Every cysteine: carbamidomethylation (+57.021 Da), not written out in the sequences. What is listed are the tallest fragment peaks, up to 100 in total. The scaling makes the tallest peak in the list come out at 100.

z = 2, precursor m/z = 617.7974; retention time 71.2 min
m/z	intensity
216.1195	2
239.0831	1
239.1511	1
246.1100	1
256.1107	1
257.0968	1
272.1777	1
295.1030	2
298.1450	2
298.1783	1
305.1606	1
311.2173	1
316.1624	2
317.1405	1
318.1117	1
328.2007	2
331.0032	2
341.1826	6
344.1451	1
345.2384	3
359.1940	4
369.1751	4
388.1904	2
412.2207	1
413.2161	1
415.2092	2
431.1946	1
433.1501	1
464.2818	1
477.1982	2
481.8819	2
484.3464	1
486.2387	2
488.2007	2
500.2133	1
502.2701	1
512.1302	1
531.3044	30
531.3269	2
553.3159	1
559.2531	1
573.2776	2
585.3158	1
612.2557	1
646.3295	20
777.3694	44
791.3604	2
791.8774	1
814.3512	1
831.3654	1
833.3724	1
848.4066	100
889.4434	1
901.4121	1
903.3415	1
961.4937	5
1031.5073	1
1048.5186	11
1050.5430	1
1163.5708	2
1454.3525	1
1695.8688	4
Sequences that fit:
1. ADSIAMDWLGR (high, 99%)
Calculated monoisotopic mass: 1233.5812 Da
Mass error: -0.8 ppm
Explained intensity: 75%
Source protein: Very low-density lipoprotein receptor-like (lrp13, A0A8C9ZWA4)
Position in protein: 609-619
Observed mass: 1233.580 Da
Residues whose order the peaks leave open: W8-R11
Annotated peaks: a3 at 246.1100 | int AMD at 318.1117 | y3-NH3 at 328.2007 | b4-H2O at 369.1751 | int IAMD at 431.1946 | int MDW at 433.1501 | y4 at 531.3044 | y10-H2O^2+ at 573.2776 | y5 at 646.3295 | y6 at 777.3694 | y7-NH3 at 831.3654 | y7 at 848.4066 | y8 at 961.4937 | y9-NH3 at 1031.5073 | y9 at 1048.5186 | y10 at 1163.5708

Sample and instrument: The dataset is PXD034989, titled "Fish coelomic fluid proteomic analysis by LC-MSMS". Whole fluids stacked on NuPAGE gel and in-gel trypsin digested; HPLC fractions digested in solution. nanoLC on Aurora C18 column with 120 min (fluids) or 40 min (fractions) gradient, timsTOF Pro PASEF DDA. The proteins underwent trypsin digestion. These spectra were measured on timsTOF Pro.